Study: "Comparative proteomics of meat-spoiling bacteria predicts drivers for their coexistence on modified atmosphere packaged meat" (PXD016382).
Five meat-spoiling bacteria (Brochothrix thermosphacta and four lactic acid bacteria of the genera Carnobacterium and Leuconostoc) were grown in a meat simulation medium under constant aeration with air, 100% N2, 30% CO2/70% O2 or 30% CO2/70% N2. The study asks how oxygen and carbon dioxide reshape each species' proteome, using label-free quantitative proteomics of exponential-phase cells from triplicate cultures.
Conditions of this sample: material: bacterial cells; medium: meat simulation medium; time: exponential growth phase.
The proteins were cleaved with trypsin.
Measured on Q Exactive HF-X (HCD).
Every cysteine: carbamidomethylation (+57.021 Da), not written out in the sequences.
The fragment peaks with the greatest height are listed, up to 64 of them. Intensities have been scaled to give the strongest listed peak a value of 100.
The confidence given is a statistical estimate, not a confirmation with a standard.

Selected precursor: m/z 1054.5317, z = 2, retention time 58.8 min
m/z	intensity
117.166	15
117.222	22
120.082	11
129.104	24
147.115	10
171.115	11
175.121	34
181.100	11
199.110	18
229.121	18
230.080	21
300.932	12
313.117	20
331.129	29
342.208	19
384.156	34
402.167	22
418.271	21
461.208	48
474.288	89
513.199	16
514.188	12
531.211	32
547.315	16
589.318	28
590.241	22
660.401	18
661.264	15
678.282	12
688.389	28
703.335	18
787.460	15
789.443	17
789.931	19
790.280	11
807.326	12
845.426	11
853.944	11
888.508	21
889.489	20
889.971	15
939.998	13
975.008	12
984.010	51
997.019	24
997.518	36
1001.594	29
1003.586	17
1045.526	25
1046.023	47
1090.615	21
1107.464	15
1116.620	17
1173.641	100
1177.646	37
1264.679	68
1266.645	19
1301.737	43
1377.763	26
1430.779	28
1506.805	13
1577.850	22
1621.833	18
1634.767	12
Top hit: DNTAEFEKGDLTVVDWLR
Confidence in the match: confident, 99%
Theoretical neutral mass: 2107.0222 Da; Precursor error: +12.6 ppm; Cleavages seen: 16 of 17; Organism: Carnobacterium maltaromaticum; Measured neutral mass: 2107.049 Da; Residues the ladder does not order: W16-L17
Fragment matches: [(120.082, "immonium F"), (175.121, "y1"), (229.121, "int(DL)"), (230.080, "b2"), (313.117, "b3-H2O"), (331.129, "b3"), (384.156, "b4-H2O"), (402.167, "b4"), (474.288, "y3"), (513.199, "b5-H2O"), (514.188, "b5-NH3"), (531.211, "b5"), (589.318, "y4"), (678.282, "b6"), (688.389, "y5"), (787.460, "y6"), (807.326, "b7"), (853.944, "y14^2+"), (888.508, "y7"), (939.998, "y16^2+"), (997.019, "y17^2+"), (997.518, "y17^2+ 13C"), (1001.594, "y8"), (1045.526, "p-H2O^2+"), (1046.023, "p-NH3^2+"), (1107.464, "b10"), (1116.620, "y9"), (1173.641, "y10"), (1301.737, "y11"), (1430.779, "y12"), (1577.850, "y13"), (1634.767, "b15")]
Likely also present: AAPTFDELSSSTEILETGIK/2 at m/z 1055.04, with y1 147.115, y4 418.271, y5 547.315, y6 660.401, y9 1003.586, y10 1090.615, y11 1177.646, y12 1264.679, y13 1377.763, y14 1506.805, y15 1621.833